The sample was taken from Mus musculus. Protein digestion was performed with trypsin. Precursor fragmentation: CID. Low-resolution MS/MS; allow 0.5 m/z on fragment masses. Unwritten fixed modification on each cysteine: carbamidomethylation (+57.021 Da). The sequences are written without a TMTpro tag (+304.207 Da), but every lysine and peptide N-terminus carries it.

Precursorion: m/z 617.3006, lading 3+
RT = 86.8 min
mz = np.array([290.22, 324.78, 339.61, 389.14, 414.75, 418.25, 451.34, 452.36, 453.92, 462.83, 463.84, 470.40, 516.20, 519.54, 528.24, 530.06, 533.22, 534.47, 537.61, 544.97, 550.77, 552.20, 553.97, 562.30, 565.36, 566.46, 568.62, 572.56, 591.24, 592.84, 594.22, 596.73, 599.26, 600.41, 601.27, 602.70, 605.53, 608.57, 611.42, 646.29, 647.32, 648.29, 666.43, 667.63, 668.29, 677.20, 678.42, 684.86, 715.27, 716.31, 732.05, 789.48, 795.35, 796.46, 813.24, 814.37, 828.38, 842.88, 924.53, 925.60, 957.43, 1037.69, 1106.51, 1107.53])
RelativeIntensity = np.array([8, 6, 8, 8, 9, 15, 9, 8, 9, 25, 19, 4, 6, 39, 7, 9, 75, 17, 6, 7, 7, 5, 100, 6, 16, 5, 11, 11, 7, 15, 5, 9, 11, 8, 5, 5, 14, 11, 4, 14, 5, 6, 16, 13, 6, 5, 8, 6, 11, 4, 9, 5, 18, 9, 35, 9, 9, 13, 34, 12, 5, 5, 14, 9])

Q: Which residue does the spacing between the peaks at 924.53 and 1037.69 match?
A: A residue mass of 113.08, that of leucine or isoleucine (L/I), matches the observed gap of 113.16.

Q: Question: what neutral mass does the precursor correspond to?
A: The value is 1848.880 Da, the product of (m/z − 1.00728) and 3.

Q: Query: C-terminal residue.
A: Arginine (R).

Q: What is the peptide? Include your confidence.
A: FLTEELS(ph)LDQDR
Reliability: 99%

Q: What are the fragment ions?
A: 290.22 -> y2 | 414.75 -> y7-H3PO4^2+ | 418.25 -> y3 | 516.20 -> y4-NH3 | 519.54 -> b6^2+ | 528.24 -> y8^2+ | 533.22 -> y4 | 553.97 -> b7-H3PO4^2+ | 565.36 -> b2 | 566.46 -> b2 isotope | 592.84 -> y9^2+ | 602.70 -> b7^2+ | 646.29 -> y5 | 647.32 -> y5 isotope | 666.43 -> b3 | 732.05 -> b10-H3PO4^2+ | 789.48 -> b11-H3PO4^2+ | 795.35 -> b4 or y6-H2O | 813.24 -> y6 | 814.37 -> y6 isotope | 828.38 -> y7-H3PO4 | 924.53 -> b5 | 925.60 -> b5 isotope | 957.43 -> y8-H3PO4 | 1037.69 -> b6 | 1106.51 -> b7-H3PO4 | 1107.53 -> b7-H3PO4 isotope

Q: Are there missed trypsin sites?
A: None were missed.